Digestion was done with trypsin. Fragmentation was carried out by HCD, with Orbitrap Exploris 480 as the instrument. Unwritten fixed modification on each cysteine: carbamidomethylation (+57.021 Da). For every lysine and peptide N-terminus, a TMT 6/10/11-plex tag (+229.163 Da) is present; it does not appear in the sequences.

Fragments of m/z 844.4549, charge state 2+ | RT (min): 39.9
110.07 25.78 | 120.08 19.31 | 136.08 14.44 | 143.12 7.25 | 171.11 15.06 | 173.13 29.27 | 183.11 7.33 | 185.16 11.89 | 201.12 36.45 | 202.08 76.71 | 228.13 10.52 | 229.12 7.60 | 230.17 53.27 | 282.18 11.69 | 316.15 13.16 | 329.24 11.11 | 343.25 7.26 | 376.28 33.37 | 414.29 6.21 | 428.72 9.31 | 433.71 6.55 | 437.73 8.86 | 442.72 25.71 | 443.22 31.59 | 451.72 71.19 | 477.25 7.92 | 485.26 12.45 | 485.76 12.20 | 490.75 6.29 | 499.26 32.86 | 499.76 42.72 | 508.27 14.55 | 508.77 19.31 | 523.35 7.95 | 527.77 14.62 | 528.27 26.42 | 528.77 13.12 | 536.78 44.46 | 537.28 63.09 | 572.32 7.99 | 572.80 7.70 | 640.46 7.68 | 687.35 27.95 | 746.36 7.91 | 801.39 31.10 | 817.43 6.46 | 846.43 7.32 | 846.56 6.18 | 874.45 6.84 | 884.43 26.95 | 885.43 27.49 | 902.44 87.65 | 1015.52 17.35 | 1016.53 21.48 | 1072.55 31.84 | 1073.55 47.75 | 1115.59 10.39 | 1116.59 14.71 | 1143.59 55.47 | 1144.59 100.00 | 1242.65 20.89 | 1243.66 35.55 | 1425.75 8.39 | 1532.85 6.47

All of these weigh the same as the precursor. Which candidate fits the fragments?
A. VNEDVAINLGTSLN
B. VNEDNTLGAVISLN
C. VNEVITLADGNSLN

It's B: VNEDNTLGAVISLN. Match counts for b and y ions: 4 for A, 10 for B and 3 for C.

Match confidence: 99%
Fragment assignments: 1116.59 y11; 329.24 b1 +V; 572.32 b3 +NE; 687.35 b4 +D; 801.39 b5 +N; 902.44 b6 +T; 1015.52 b7 +L; 1072.55 b8 +G; 1143.59 b9 +A; 1242.65 b10 +V; 228.13 y2-H2O; 229.12 y2-NH3; 316.15 y3-NH3; 884.43 b6-H2O; 1425.75 b12-NH3; 874.45 a6; 1115.59 a9; 230.17 intact tag; 885.43 b6-H2O M+1; 1016.53 b7 M+1